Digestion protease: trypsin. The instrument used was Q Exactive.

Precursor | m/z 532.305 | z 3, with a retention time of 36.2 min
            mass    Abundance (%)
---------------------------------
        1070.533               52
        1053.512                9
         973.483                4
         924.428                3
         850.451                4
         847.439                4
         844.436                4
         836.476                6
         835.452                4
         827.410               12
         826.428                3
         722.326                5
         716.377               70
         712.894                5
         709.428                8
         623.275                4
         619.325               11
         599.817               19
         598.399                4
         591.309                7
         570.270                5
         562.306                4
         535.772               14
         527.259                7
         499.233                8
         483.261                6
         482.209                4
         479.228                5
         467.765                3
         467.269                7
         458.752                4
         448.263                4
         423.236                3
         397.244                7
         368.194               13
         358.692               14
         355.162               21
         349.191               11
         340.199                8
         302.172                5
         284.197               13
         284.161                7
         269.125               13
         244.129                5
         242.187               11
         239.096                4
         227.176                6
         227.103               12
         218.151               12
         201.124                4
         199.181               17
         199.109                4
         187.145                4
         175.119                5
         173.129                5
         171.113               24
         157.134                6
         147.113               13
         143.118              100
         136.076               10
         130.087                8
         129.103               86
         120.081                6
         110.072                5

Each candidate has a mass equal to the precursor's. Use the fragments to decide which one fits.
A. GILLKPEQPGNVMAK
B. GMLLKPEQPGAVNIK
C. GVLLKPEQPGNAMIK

GILLKPEQPGNVMAK (A). Matched fragment ions of the b and y series: 15 for A, 1 for B and 1 for C.

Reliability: 99%
Labelled peaks: 129.10 y1-H2O, 130.09 y1-NH3, 143.12 a2, 147.11 y1, 171.11 b2, 199.11 internal-PE-CO, 199.18 internal-IL-CO, 201.12 y2-NH3, 218.15 y2, 227.10 internal-PE, 227.18 internal-IL, 242.19 internal-LK, 269.13 internal-PGN, 284.20 b3, 349.19 y3, 355.16 internal-PEQ, 358.69 y7²⁺, 368.19 internal-PGNV, 448.26 y4, 483.26 internal-KPEQ, 499.23 internal-PGNVM, 527.26 y10-NH3²⁺, 535.77 y10²⁺, 562.31 y5, 570.27 internal-PGNVMA, 591.31 y11-NH3²⁺, 599.82 y11²⁺, 619.33 y6, 716.38 y7, 827.41 y8-NH3, 844.44 y8, 973.48 y9, 1053.51 y10-NH3, 1070.53 y10